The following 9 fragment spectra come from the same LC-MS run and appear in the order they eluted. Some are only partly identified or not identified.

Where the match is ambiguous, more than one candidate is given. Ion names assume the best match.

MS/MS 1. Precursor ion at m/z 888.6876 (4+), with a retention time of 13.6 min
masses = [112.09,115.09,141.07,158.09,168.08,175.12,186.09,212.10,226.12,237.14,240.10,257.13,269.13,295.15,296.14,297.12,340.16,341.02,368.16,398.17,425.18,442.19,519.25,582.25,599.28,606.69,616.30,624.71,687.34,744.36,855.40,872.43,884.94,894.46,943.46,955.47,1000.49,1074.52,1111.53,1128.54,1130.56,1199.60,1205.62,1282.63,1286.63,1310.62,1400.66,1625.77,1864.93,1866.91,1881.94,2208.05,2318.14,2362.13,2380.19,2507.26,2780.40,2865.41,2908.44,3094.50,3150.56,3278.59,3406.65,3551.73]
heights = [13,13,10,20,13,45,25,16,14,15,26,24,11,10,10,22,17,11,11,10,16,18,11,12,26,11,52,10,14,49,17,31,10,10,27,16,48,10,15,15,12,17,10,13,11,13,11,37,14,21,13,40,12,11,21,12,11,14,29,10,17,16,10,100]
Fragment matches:
- R-NH3 immonium, 112.09
- a2+, 158.09
- b2-H2O+, 168.08
- y1+, 175.12
- b2+, 186.09
- internal-GGP, 212.10
- b3-NH3+, 240.10
- b3+, 257.13
- b4-H2O+, 296.14
- b4-NH3+, 297.12
- internal-PQGG, 340.16
- b5-NH3+, 368.16
- b6-NH3+, 425.18
- internal-PSQE, 442.19
- y4+, 519.25
- y5-NH3+, 599.28
- y5+, 616.30
- y6+, 687.34
- y7+, 744.36
- y8-NH3+, 855.40
- y8+, 872.43
- y9+, 943.46
- b21-NH3++, 955.47
- y10+, 1000.49
- b13-NH3+, 1074.52
- y11-NH3+, 1111.53
- y11+, 1128.54
- y12+, 1199.60
- y13+, 1286.63
- y15+, 1400.66
- y17+, 1625.77
- y23+, 2208.05
- b32+, 2865.41
- y33-NH3+, 3150.56
- y35-NH3+, 3278.59
- y37-NH3+, 3406.65
- p+, 3551.73
Plausible peptides:
  QGAGAGGPRPQGGPRPQGGSRPQGGSAQGAQGAPSQER [0.90]
Bonds covered: 16 of 37 | Protein match: Translation initiation factor IF-2 (infB, Q8NP40) | Taxon: Corynebacterium glutamicum | Observed mass: 3550.721 Da

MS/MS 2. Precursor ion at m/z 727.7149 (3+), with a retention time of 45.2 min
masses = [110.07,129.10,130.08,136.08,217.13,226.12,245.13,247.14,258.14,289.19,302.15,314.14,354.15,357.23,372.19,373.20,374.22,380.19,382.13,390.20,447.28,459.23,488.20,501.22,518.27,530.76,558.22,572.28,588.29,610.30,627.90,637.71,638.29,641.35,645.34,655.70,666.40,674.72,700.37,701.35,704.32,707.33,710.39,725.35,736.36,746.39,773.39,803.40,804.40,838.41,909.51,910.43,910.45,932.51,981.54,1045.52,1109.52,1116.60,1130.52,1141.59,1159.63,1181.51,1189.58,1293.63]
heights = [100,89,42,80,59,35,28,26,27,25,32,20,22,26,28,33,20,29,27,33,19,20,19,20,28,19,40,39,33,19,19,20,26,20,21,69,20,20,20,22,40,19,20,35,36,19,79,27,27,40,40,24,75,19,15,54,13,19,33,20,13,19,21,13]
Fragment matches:
- H immonium, 110.07
- y3-H2O+, 372.19
- internal-EHL, 380.19
- y3+, 390.20
- internal-PFVD, 459.23
- y4-NH3+, 501.22
- y6+, 704.32
- b7+, 773.39
- y7+, 803.40
- y7+ isotope, 804.40
- b8+, 910.45
- y9+, 1045.52
- y10-NH3+, 1141.59
Plausible peptides:
  KGPFVDEHLLNKVDAQNEK [0.90]
Bonds covered: 6 of 18 | Protein match: Small ribosomal subunit protein uS19 (rpsS, P66482) | Taxon: Corynebacterium glutamicum | Observed mass: 2180.123 Da

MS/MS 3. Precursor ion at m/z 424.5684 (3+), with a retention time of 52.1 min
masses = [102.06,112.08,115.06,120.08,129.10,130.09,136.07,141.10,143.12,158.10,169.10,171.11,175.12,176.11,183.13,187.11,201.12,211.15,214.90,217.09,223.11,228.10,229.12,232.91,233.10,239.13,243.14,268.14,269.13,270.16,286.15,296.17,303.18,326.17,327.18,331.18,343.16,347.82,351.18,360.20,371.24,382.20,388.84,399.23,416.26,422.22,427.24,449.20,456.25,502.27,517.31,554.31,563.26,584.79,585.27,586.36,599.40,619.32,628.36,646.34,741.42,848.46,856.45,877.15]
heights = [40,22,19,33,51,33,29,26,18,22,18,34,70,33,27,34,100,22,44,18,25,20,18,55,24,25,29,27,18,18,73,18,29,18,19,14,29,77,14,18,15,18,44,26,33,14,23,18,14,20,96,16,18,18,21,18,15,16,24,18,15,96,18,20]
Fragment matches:
- E immonium, 102.06
- a2+, 143.12
- y1-NH3+, 158.10
- b2+, 171.11
- y1+, 175.12
- y2-NH3+, 286.15
- y2+, 303.18
- y3-NH3+, 399.23
- y3+, 416.26
- y4+, 517.31
- y5+, 646.34
- y6-H2O+, 741.42
- b8+, 856.45
Plausible peptides:
  VADINLETIQR [0.99]
Bonds covered: 6 of 10 | Protein match: Hypothetical membrane protein (Cgl0187, Q8NTW5) | Taxon: Corynebacterium glutamicum | Observed mass: 1270.683 Da

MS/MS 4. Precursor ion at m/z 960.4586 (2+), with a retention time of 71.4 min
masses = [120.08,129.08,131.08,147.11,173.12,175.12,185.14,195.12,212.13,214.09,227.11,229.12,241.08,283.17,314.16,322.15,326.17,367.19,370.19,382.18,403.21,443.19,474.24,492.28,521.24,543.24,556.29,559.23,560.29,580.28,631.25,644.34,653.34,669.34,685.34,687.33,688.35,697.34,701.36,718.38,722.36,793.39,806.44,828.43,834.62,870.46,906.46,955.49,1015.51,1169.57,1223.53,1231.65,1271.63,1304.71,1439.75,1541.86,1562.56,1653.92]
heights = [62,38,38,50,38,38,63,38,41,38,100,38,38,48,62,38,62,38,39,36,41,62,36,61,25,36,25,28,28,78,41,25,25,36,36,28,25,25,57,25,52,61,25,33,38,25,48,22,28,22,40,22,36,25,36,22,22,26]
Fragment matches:
- y1+, 147.11
- y6+, 580.28
- y8+, 722.36
- y9+, 793.39
- y10+, 906.46
- y13+, 1231.65
Plausible peptides:
  IAEEMDPEVLAAASASGMK [0.90]
Bonds covered: 6 of 18 | Protein match: 4-hydroxy-3-methylbut-2-en-1-yl diphosphate synthase (flavodoxin) (ispG, Q8NP12) | Taxon: Corynebacterium glutamicum | Observed mass: 1918.903 Da

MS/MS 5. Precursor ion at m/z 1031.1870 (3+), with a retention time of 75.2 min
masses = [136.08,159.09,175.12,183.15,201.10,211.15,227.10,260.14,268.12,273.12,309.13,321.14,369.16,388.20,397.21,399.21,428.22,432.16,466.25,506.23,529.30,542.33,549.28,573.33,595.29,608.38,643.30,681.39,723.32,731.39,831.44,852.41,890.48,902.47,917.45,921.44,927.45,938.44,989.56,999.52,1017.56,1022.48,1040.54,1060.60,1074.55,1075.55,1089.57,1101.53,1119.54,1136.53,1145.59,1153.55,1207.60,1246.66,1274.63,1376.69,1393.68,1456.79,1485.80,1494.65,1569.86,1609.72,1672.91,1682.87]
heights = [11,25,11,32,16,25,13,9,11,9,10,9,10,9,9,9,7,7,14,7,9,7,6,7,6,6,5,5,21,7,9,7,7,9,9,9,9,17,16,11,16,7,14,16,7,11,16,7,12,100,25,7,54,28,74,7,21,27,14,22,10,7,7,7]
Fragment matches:
- Y immonium, 136.08
- y1+, 175.12
- internal-GEPI, 397.21
- y3+, 466.25
- y4+, 595.29
- b7+, 831.44
- y15-NH3++, 852.41
- y8+, 938.44
- b9-H2O+, 999.52
- y10+, 1136.53
- b11+, 1145.59
- b12+, 1274.63
- y12+, 1393.68
Plausible peptides:
  TVRFPETSVAGEPIITWAPTSQGAEQYR [0.90]
Bonds covered: 9 of 27 | Protein match: ATPases involved in chromosome partitioning (Cgl1421, Q8NQL3) | Taxon: Corynebacterium glutamicum | Observed mass: 3090.539 Da

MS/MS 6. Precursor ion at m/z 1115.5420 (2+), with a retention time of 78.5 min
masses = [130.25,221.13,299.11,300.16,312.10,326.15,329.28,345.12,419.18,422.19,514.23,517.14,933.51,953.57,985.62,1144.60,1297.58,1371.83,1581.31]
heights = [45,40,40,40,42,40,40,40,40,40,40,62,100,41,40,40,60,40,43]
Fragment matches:
- b3-NH3+, 326.15
- y9+, 933.51
- b11+, 1297.58
Plausible peptides:
  DRALFSEAYEDPVSGIFTGR [0.60]
Observed mass: 2229.069 Da

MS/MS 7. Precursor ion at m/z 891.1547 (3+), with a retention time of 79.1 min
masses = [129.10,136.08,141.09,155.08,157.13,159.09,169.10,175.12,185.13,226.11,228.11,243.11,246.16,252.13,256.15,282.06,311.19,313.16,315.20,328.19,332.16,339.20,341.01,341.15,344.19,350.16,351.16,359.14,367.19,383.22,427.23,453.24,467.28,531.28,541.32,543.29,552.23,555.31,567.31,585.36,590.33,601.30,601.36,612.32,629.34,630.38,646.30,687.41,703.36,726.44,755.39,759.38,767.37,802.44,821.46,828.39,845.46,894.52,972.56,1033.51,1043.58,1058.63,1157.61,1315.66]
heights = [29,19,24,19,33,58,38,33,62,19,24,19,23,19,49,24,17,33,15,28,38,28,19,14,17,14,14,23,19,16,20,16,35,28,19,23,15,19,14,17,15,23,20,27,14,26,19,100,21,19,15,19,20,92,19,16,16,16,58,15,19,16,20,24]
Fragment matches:
- Y immonium, 136.08
- W immonium, 159.09
- y1+, 175.12
- b2+, 185.13
- internal-NAG, 243.11
- y2+, 246.16
- y3-NH3+, 328.19
- internal-PAY, 332.16
- b4-H2O+, 339.20
- y7+, 687.41
- b8+, 726.44
- y8+, 802.44
- b10+, 894.52
- y10+, 972.56
- y11+, 1043.58
- y12+, 1157.61
Plausible peptides:
  ALATALGKPAYWIASNAGLDGSVVVAR [0.90]
Bonds covered: 10 of 26 | Protein match: Chaperonin GroEL 1 (groEL1, Q8NSS0) | Taxon: Corynebacterium glutamicum | Observed mass: 2670.442 Da

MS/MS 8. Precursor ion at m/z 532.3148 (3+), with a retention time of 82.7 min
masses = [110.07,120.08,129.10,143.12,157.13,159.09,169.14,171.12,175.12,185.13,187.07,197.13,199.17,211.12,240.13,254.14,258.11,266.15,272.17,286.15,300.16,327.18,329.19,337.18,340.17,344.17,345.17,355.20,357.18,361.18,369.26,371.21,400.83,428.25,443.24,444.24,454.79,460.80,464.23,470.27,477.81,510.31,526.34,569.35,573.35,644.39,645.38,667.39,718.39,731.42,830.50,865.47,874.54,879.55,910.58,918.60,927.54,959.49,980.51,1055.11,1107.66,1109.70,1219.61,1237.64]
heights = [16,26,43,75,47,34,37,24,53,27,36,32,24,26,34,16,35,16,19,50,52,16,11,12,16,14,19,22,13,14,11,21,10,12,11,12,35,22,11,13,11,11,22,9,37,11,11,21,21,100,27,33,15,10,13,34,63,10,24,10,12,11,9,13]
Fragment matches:
- a2+, 143.12
- y1+, 175.12
- internal-GEI, 300.16
- y2-NH3+, 344.17
- internal-PVSA, 355.20
- y3-NH3+, 443.24
- internal-AIVW, 470.27
- y4+, 573.35
- y5+, 644.39
- y6+, 731.42
- y7+, 830.50
- y8+, 927.54
Plausible peptides:
  AVVGEIVPVSAIVWR [0.90]
Bonds covered: 6 of 14 | Protein match: Alpha-1,4-glucan:maltose-1-phosphate maltosyltransferase (glgE, Q8NR39) | Taxon: Corynebacterium glutamicum | Observed mass: 1593.923 Da

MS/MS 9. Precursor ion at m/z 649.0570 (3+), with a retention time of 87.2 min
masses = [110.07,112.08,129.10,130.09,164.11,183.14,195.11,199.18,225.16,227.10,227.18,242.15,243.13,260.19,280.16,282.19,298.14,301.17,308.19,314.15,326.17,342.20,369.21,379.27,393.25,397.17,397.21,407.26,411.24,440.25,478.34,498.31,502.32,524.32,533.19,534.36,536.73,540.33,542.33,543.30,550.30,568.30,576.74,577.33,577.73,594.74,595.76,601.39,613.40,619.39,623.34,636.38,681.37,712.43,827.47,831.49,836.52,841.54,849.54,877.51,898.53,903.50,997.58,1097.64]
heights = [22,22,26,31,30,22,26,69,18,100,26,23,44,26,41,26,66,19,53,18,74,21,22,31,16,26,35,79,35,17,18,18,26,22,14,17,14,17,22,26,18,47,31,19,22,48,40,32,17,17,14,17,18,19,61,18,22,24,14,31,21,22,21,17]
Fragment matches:
- y1-H2O+, 129.10
- b2+, 227.18
- y2+, 260.19
- y4+, 502.32
- b5-H2O+, 524.32
- y10-NH3++, 540.33
- b5+, 542.33
- y5+, 601.39
- y6-H2O+, 712.43
- y7+, 827.47
- b8-H2O+, 831.49
- y8+, 898.53
- y9+, 997.58
Plausible peptides:
  ILESVPPIVVAPEVLELK [0.90]
Bonds covered: 8 of 17 | Protein match: Phospho-2-dehydro-3-deoxyheptonate aldolase (Cgl2178, Q8NNL5) | Taxon: Corynebacterium glutamicum | Observed mass: 1944.149 Da

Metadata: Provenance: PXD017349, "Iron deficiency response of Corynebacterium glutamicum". Organism(s): Corynebacterium glutamicum ATCC 13032. Sample conditions: strain: ATCC 13032; genotype: wild type; material: cells; medium: glucose minimal medium; time: late exponential phase; treatment: regular iron; dose: 36 µM iron. Digestion was done with trypsin. For these measurements the instrument was TripleTOF 6600.